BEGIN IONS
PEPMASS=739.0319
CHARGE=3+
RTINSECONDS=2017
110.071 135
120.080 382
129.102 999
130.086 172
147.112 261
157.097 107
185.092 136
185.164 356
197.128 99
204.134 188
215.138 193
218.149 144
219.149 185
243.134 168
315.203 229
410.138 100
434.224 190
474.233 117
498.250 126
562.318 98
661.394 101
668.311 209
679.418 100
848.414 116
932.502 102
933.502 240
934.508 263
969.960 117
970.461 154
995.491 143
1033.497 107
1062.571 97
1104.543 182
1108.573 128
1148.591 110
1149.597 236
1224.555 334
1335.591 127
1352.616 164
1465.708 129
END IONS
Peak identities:
y1+: 147.112
y2+: 204.134
y9+: 848.414
y10+: 995.491
y10++: 498.250
y13+: 1224.555
y14+: 1352.616
y15+: 1465.708
y19+++: 668.311
y1-H2O+: 129.102
y1-NH3+: 130.086
y14-NH3+: 1335.591
a2+: 185.164
int DFM[+15.9949]: 410.138
F immonium: 120.080
Top hit: VIKDFM[+15.9949]IQGGDFTRGDGTGGK (probable, 90%)
Calculated monoisotopic mass: 2214.0739 Da | Error: -0.0 ppm | Matched intensity: 50% | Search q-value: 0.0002 | Source protein: Peptidyl-prolyl cis-trans isomerase B (PPIB, P23284) | Position in protein: 96-116 | Species: Homo sapiens | Measured neutral mass: 2214.074 Da | Residues the ladder does not order: V1-I2, K3-M6, G9-D11, T13-G19

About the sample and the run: The biological material was derived from Homo sapiens. The study asks which human proteins physically associate with Amuc_2172, a GCN5-related acetyltransferase from Akkermansia muciniphila that acts as a histone lactylation transferase. HEK293T cells expressing Flag-tagged Amuc_2172 or a control vector were subjected to anti-Flag immunoprecipitation, and the co-purified proteins were identified by LC-MS/MS. The digestion used trypsin. Setup: Orbitrap Fusion Lumos, HCD.